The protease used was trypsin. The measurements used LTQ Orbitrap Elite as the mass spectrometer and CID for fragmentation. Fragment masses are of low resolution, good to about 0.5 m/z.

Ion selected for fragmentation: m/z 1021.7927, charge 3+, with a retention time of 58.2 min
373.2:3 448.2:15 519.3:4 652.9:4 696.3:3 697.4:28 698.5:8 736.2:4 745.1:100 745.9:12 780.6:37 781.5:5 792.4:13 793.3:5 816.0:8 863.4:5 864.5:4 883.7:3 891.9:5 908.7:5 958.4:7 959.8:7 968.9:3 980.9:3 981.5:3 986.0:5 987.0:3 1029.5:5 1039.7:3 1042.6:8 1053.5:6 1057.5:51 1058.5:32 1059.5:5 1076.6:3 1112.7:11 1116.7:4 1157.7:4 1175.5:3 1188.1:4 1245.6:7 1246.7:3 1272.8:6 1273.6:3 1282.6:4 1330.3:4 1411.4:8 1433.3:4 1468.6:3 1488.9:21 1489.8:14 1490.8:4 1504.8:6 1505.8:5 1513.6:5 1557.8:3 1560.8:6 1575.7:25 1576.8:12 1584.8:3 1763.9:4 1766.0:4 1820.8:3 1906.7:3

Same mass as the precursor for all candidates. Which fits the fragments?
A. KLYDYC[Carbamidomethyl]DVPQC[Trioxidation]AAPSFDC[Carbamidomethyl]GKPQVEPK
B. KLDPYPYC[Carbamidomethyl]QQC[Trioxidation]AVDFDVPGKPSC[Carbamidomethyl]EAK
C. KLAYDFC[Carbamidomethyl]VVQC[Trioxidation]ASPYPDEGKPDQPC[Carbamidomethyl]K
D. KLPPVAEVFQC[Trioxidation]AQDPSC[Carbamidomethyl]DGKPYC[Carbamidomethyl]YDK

The peptide is KLYDYC[Carbamidomethyl]DVPQC[Trioxidation]AAPSFDC[Carbamidomethyl]GKPQVEPK (A).

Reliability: high, 90%
Peak annotations: 745.1: y13++, 1057.5: b8, 780.6: y14++, 1058.5: b8 isotope, 697.4: y6, 1575.7: b13, 1488.9: y13, 1489.8: y13 isotope, 1576.8: b13 isotope, 816.0: y15++, 1042.6: y9, 698.5: y6 isotope, 958.4: b7, 1053.5: y19++, 1272.8: y22++, 1029.5: a8, 1157.7: y10, 652.9: y11++, 1330.3: y23++, 1282.6: b10, 373.2: y3